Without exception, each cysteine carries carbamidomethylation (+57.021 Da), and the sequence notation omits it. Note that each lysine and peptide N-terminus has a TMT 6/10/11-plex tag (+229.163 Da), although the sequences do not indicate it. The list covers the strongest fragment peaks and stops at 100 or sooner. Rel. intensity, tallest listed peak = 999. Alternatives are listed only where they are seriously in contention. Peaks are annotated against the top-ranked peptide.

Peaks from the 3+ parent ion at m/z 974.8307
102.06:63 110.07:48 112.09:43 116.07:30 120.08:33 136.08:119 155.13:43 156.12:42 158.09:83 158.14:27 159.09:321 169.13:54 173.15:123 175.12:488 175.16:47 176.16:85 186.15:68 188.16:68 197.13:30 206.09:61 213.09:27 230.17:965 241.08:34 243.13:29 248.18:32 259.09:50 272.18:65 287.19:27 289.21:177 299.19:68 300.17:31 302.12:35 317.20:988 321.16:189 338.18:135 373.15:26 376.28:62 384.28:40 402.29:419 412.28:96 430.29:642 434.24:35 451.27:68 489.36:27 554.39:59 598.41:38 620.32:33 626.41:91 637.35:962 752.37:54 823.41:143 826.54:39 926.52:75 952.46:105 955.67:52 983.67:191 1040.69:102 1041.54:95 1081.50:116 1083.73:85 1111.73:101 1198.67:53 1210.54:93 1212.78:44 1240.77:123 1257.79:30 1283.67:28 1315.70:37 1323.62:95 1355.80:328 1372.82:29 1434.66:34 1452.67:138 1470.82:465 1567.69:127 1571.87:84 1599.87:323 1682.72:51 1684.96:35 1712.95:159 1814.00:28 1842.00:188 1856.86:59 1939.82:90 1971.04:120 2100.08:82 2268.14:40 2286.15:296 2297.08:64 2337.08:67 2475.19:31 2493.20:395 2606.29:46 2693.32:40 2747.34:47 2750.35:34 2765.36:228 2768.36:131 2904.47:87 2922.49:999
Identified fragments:
- 2922.49: prec
- 317.20: b1
- 230.17: whole tag
- 637.35: y4
- 430.29: b2
- 175.12: y1
- 1470.82: b10
- 402.29: a2
- 2493.20: y19
- 1355.80: b9
- 1599.87: b11
- 159.09: imm(W)
- 2286.15: b17
- 983.67: b5
- 321.16: y2-NH3
- 1842.00: b13
- 289.21: a1
- 1712.95: b12
- 823.41: y6
- 1452.67: y11
- 338.18: y2
- 1567.69: y12
- 1240.77: b8
- 1971.04: b14
- 136.08: imm(Y)
- 1081.50: y8
- 952.46: y7
- 1040.69: b6
- 1111.73: b7
- 412.28: b2-H2O
- 1323.62: y10
- 1041.54: b15-H2O++
- 1210.54: y9
- 626.41: b4
- 1939.82: y16
- 1083.73: a7
- 1571.87: a11
- 158.09: y1-NH3
- 2100.08: b15
- 451.27: y3
- 272.18: internal WI-CO
- 2297.08: y17
- 102.06: imm(E)
- 554.39: internal PVK
- 169.13: internal PV-CO
- 752.37: y5
- 955.67: a5
- 1682.72: y13
- 259.09: internal EE
- 2606.29: y20
- 1212.78: a8
- 112.09: imm(R-NH3)
- 2268.14: b17-H2O
- 598.41: a4
- 434.24: y3-NH3
- 302.12: internal DW
- 1684.96: a12
- 241.08: internal EE-H2O
- 1434.66: y11-H2O
- 620.32: y4-NH3
- 300.17: internal WI
- 2475.19: y19-H2O
- 197.13: internal PV
- 243.13: internal EL
- 1814.00: a13
- 373.15: internal ADW
First choice: SIPVKGAEDDELEEEADWIYR - near certain
Monoisotopic mass: 2921.4700 Da
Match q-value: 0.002
Source protein: Transcription elongation factor SPT6 (SUPT6H, Q7KZ85)
Location: 302-322
Organism: Homo sapiens
Measured neutral mass: 2921.470 Da

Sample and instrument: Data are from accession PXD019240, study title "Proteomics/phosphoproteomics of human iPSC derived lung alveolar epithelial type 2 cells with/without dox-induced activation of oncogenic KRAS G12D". The sample was obtained from Homo sapiens. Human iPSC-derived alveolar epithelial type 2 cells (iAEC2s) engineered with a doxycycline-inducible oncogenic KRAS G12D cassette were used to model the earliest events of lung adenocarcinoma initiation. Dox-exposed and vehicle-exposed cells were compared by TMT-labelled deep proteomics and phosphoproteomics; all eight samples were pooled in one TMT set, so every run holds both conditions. The sample: strain: iPSC line with NKX2-1 GFP and SFTPC tdTomato reporters; material: iPSC-derived alveolar epithelial type 2 cells; genotype: doxycycline-inducible KRAS G12D in AAVS1; extract: whole proteome; tmt mix: doxycycline vs vehicle. Digest: trypsin. Measurements were performed with Q Exactive HF-X as the instrument. Processing: isotope clusters collapsed and converted to charge 1; other peaks left as measured.